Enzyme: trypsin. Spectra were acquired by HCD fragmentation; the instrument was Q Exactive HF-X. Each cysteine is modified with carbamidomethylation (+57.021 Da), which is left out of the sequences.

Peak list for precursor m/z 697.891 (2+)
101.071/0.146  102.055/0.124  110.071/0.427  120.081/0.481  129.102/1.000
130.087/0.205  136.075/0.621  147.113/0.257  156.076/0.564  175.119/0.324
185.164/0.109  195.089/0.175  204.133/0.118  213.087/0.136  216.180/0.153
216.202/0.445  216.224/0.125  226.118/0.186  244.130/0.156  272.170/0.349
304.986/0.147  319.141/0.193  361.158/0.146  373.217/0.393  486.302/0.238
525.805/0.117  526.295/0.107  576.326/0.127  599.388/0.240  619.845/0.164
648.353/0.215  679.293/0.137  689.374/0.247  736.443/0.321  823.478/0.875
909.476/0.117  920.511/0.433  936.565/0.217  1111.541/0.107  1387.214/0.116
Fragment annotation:
mz,ion
110.07,H immonium
129.10,a_2
175.12,y_1
226.12,b_3-H2O
244.13,b_3
272.17,y_2
373.22,y_3
486.30,y_4
525.81,y_9++
576.33,y_10++
599.39,y_5
619.85,y_11++
648.35,y_12++
689.37,prec-NH3++
736.44,y_6
823.48,y_7
909.48,b_9
936.57,y_8
Candidate: VGSTNISHLITPR
Est. probability: 0.99
Modifications: none
Molecular formula: C60H103N19O19
Calculated monoisotopic mass: 1393.7678 Da
Intensity explained: 53%
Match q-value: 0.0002